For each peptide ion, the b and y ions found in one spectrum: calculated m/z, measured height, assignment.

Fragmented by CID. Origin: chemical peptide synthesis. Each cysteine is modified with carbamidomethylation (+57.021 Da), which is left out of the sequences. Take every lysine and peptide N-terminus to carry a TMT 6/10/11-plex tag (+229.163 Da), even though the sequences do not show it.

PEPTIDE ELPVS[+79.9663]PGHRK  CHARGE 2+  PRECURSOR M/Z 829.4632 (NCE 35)
359.213, 42 "b1"; 376.276, 44 "y1"; 412.259, 6 "y5++"; 472.297, 62 "b2"; 532.377, 17 "y2"; 545.292, 30 "y7++"
563.778, 1 "b8++"; 569.350, 7 "b3"; 593.818, 35 "y8++"; 641.829, 43 "b9++"; 650.360, 32 "y9++"; 668.418, 32 "b4"
669.436, 27 "y3"; 823.510, 100 "y5"; 932.469, 3 "b6"; 989.491, 6 "b7"; 990.508, 12 "y6"; 1089.577, 24 "y7"
1126.550, 7 "b8"; 1186.630, 36 "y8"; 1282.651, 23 "b9"; 1299.714, 17 "y9"

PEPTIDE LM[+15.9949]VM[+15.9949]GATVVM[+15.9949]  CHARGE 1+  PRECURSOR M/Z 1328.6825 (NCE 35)
490.290, 2 "b2"; 589.358, 5 "b3"; 736.393, 8 "b4"; 793.415, 2 "b5"; 864.452, 12 "b6"; 965.500, 17 "b7"
986.436, 2 "y9"; 1064.568, 57 "b8"; 1163.637, 100 "b9"

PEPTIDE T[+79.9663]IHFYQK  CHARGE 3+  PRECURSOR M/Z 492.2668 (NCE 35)
252.671, 4 "y2++"; 331.167, 100 "b3++"; 334.202, 11 "y3++"; 376.276, 43 "y1"; 404.701, 65 "b4++"; 407.737, 16 "y4++"
411.184, 15 "b1"; 476.266, 22 "y5++"; 486.233, 29 "b5++"; 504.334, 84 "y2"; 524.268, 5 "b2"; 532.808, 30 "y6++"
550.262, 23 "b6++"; 661.327, 42 "b3"; 667.398, 77 "y3"; 808.396, 6 "b4"; 814.466, 33 "y4"; 971.459, 1 "b5"

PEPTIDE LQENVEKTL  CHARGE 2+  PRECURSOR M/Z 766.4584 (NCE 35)
343.254, 30 "b1"; 360.229, 2 "y4++"; 471.313, 27 "b2"; 590.407, 51 "y3"; 600.355, 38 "b3"; 650.387, 57 "b7++"
700.911, 100 "b8++"; 714.398, 35 "b4"; 719.450, 29 "y4"; 813.467, 24 "b5"; 818.518, 16 "y5"; 932.561, 38 "y6"
942.509, 48 "b6"; 1061.604, 25 "y7"; 1189.663, 38 "y8"

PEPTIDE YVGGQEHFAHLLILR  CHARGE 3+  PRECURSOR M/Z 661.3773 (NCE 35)
288.203, 4 "y2"; 382.761, 6 "y6++"; 393.234, 5 "b1"; 401.287, 12 "y3"; 418.279, 2 "y7++"; 491.813, 27 "y8++"
492.302, 2 "b2"; 500.756, 100 "b7++"; 514.371, 30 "y4"; 549.323, 7 "b3"; 560.343, 81 "y9++"; 574.290, 54 "b8++"
606.345, 6 "b4"; 609.809, 52 "b9++"; 624.864, 14 "y10++"; 627.455, 28 "y5"; 678.338, 33 "b10++"; 717.404, 5 "y12++"
734.403, 40 "b5"; 745.915, 11 "y13++"; 764.514, 58 "y6"; 791.422, 34 "b12++"; 795.449, 8 "y14++"; 835.551, 76 "y7"
847.964, 31 "b13++"; 863.446, 55 "b6"; 904.506, 11 "b14++"; 982.620, 36 "y8"; 1000.505, 9 "b7"; 1119.679, 4 "y9"
1147.573, 4 "b8"; 1218.610, 4 "b9"

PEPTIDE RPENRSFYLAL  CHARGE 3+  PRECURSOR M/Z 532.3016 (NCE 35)
203.139, 7 "y2"; 306.687, 10 "b3++"; 363.708, 7 "b4++"; 386.271, 2 "b1"; 441.759, 10 "b5++"; 479.286, 29 "y4"
483.324, 7 "b2"; 558.809, 7 "b7++"; 612.367, 2 "b3"; 626.355, 10 "y5"; 640.341, 45 "b8++"; 696.883, 98 "b9++"
732.401, 100 "b10++"; 983.531, 2 "y8"

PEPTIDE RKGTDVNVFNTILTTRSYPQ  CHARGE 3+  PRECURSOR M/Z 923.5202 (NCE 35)
386.271, 2 "b1"; 400.779, 1 "b3++"; 407.193, 1 "y3"; 451.303, 6 "b4++"; 508.816, 100 "b5++"; 558.351, 5 "b6++"
615.372, 28 "b7++"; 647.344, 1 "y11++"; 650.326, 23 "y5"; 664.906, 23 "b8++"; 720.878, 1 "y12++"; 738.440, 20 "b9++"
743.529, 2 "b2"; 751.373, 10 "y6"; 770.412, 2 "y13++"; 795.462, 44 "b10++"; 800.551, 2 "b3"; 827.433, 7 "y14++"
845.986, 22 "b11++"; 852.421, 28 "y7"; 876.968, 1 "y15++"; 901.598, 2 "b4"; 902.528, 23 "b12++"; 959.070, 16 "b13++"
965.505, 47 "y8"; 1009.594, 8 "b14++"; 1016.625, 11 "b5"; 1060.117, 4 "b15++"; 1078.589, 21 "y9"; 1115.694, 2 "b6"
1138.168, 3 "b16++"; 1179.637, 16 "y10"; 1181.684, 7 "b17++"; 1192.145, 2 "y19++"; 1229.737, 3 "b7"; 1263.216, 57 "b18++"
1293.680, 17 "y11"; 1311.742, 3 "b19++"; 1328.805, 2 "b8"; 1440.748, 13 "y12"; 1475.873, 2 "b9"; 1539.817, 2 "y13"
1653.859, 2 "y14"; 1752.928, 21 "y15"

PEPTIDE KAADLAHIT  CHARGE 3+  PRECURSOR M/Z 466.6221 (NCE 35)
233.150, 9 "y2"; 422.768, 30 "b4++"; 479.310, 13 "b5++"; 514.829, 87 "b6++"; 554.330, 4 "y5"; 583.358, 100 "b7++"